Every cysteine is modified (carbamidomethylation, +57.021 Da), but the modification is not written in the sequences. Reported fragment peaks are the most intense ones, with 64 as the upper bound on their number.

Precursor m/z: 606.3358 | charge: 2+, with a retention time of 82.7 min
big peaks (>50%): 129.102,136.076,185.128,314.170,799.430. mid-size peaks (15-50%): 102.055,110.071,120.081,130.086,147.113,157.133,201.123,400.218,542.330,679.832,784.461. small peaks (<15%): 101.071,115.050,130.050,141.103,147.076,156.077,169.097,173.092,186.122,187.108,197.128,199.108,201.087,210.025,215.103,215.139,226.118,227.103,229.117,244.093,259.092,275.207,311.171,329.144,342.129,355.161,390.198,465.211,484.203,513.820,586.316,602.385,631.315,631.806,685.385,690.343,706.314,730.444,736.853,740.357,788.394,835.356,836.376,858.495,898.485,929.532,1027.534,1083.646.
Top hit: ALEVPAAAVGGEK
How sure: more likely than not, 75%
Precursor neutral mass: 1210.657 Da
Peak identities:
* 147.11 = y1
* 390.20 = y4
* 799.43 = y9
* 400.22 = y9(2+)
* 1027.53 = y11
* 185.13 = b2
* 314.17 = b3
* 129.10 = y1-H2O
* 130.09 = y1-NH3
* 157.13 = a2
* 244.09 = GGE internal
* 311.17 = PAAA internal
* 102.06 = imm E

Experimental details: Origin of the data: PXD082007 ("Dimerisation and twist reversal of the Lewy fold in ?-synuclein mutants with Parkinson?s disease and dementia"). This sample is of Homo sapiens origin. Recorded for this sample: material: brain; extract: sarkosyl-insoluble fraction; method: label-free LC-MS/MS, Q Exactive Plus. Proteins were cut into peptides with trypsin. The experiment used HCD for fragmentation.